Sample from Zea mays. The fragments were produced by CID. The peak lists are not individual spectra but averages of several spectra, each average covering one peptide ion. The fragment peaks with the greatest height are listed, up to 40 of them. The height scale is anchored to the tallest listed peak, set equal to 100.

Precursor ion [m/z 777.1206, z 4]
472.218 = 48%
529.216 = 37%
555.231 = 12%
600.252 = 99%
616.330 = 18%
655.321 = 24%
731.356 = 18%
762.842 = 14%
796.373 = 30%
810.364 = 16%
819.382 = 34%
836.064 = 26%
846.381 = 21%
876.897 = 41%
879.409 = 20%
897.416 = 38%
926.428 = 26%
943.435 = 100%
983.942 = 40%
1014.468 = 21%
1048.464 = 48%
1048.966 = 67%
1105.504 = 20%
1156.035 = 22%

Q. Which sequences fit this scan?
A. AEQEAAPVTIEDVDLSSHQAAPDDGELAAR
Chance of being right: 0.99

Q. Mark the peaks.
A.
m/z 472.218: y9++
m/z 529.216: b5+
m/z 600.252: b6+
m/z 616.330: y6+
m/z 655.321: int. PVTIED
m/z 731.356: y7+
m/z 762.842: y15++
m/z 796.373: b8+
m/z 819.382: y16++
m/z 836.064: y24+++
m/z 846.381: y8+
m/z 876.897: y17++
m/z 879.409: b9-H2O+
m/z 897.416: b9+
m/z 926.428: y18++
m/z 943.435: y9+
m/z 983.942: y19++
m/z 1014.468: y10+
m/z 1048.464: y20++
m/z 1048.966: y20++ isotope

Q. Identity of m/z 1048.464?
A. For m/z 1048.464, the assignment is y20++: the last 20 residues (EDVDLSSHQAAPDDGELAAR), charge 2+.

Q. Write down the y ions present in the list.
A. y6, y7, y8, y9, y10, y15, y16, y17, y18, y19, y20 and y24.

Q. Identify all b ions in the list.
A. b5, b6, b8 and b9.

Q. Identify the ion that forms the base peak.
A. At m/z 943.435 the ion is y9+, which denotes the last 9 residues (PDDGELAAR), charge 1+.